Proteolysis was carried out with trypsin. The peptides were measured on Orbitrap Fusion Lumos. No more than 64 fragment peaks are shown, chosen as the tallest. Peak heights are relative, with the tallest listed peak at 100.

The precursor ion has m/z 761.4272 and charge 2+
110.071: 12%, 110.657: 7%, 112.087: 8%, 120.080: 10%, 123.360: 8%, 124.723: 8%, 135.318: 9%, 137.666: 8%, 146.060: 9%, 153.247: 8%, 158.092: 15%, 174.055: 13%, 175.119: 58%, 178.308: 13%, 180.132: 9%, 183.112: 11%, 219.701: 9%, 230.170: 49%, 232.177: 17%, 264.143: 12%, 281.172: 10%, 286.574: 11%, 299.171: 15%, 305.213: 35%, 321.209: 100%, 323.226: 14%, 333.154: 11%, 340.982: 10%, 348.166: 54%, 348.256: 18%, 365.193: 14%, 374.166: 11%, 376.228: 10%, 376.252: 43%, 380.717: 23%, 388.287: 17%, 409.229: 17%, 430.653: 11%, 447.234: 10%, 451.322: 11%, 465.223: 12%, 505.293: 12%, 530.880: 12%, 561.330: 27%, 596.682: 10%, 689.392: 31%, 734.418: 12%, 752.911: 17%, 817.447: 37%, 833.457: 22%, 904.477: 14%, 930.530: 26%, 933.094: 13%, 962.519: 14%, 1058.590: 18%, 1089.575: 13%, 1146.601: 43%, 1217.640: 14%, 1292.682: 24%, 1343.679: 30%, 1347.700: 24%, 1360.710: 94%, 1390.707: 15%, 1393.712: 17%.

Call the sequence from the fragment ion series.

Precursor m/z = 761.4272, charge = 2+, neutral mass = 1520.840 Da.

In the y series, reading runs from the C-terminus and begins at water plus a proton (19.018):
y1 175.119: +156.101 = R
y2 365.193: +190.074 = W(+3.99)
y? 833.457: +468.264 = an open gap
y? 1089.575: +256.118 = perhaps Q + Q
y? 1146.601: +57.026 = G
Mass difference, last y ion to MH+: 375.25 = A with the terminal +304.21

b series (read from the N-terminus; start 1.007, a proton):
b1 376.252: +375.245 = A with the terminal +304.21
b3 561.330: +185.078 = a gap (could be A + N, or G + Q, in either order)
b4 689.392: +128.062 = Q
b? 817.447: +128.055 = a gap (could be Q, or A + G, in either order)
b? 930.530: +113.083 = L/I
b? 1058.590: +128.060 = Q
Delta (MH+ - H2O - last b): 445.25 = an open gap

From b 561.330, y 1089.575 and the neutral mass: 128.05 = Q
From b 1058.590, y 365.193 and the neutral mass: 99.07 = V

Sequence with mass gaps: [TMTpro]-AGQQ<gap 128.055>LQVW[Trp->Kynurenin]R. Any L could be I.

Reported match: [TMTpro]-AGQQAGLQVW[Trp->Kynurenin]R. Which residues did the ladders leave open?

128.055: AG, 128.059 by calculation
Total: 1520.838 Da calculated, 1520.840 Da from the precursor.

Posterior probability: 90%
Peak annotations: 175.119 = y1; 348.166 = y2-NH3; 376.252 = b1; 1146.601 = y10; 817.447 = b6; 305.213 = cleaved tag; 689.392 = b4; 561.330 = b3; 930.530 = b7; 833.457 = y7; 1058.590 = b8; 348.256 = a1; 752.911 = p-NH3 2+; 299.171 = int GLQ; 158.092 = y1-NH3; 365.193 = y2; 1089.575 = y9; 447.234 = y3-NH3; 112.087 = immonium R-NH3